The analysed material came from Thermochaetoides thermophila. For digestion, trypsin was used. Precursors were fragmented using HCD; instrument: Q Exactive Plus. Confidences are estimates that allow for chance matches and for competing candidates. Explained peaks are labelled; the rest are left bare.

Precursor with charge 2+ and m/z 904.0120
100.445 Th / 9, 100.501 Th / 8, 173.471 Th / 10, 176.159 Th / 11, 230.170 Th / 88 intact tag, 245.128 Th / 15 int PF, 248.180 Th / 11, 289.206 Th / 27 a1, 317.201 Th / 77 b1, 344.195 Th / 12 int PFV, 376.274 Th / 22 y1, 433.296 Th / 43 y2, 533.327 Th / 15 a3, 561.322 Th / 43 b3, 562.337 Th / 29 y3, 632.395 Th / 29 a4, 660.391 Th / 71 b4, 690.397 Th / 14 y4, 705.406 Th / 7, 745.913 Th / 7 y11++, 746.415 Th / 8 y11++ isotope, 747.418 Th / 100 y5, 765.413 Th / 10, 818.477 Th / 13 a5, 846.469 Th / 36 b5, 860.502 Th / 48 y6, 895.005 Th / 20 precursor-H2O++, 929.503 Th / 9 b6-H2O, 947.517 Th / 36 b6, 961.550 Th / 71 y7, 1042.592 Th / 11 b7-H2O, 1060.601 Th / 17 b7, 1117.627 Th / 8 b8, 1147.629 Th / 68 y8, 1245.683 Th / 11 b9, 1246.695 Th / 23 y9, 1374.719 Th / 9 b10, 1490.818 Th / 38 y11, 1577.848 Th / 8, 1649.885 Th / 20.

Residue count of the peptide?
The peptide has 12 residues.

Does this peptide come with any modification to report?
Yes, the peptide is modified: a TMT 6/10/11-plex tag on the N-terminus and a TMT 6/10/11-plex tag on K12.

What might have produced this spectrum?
{"(+229.16)-SPFVWTIGQEGK(+229.16)": "99%"}

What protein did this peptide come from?
O-methyltransferase-like protein (CTHT_0039970, G0S8Q5, Chaetomium thermophilum), residues 167 to 178.